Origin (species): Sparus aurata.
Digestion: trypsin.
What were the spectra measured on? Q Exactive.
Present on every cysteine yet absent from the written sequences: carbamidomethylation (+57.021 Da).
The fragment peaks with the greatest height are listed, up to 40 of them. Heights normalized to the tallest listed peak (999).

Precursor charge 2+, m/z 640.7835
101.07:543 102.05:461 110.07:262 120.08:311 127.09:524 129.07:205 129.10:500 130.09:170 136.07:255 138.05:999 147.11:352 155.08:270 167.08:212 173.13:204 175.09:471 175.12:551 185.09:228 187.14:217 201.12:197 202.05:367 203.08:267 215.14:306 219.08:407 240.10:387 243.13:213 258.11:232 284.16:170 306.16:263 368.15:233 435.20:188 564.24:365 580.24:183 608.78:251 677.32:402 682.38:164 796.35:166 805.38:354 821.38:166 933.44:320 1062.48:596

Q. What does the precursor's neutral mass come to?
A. That works out to 1279.552 Da: (m/z − 1.00728) × 2.

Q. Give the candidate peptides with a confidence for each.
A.
* AM(ox)EQQLEEMR (99%)

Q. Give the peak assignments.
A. 1062.48: y8 | 175.12: y1 | 101.07: immonium Q | 102.05: immonium E | 219.08: b2 | 677.32: y5 | 564.24: y4 | 805.38: y6 | 933.44: y7 | 155.08: b2-CH4SO | 306.16: y2 | 608.78: precursor-CH4SO(2+) | 435.20: y3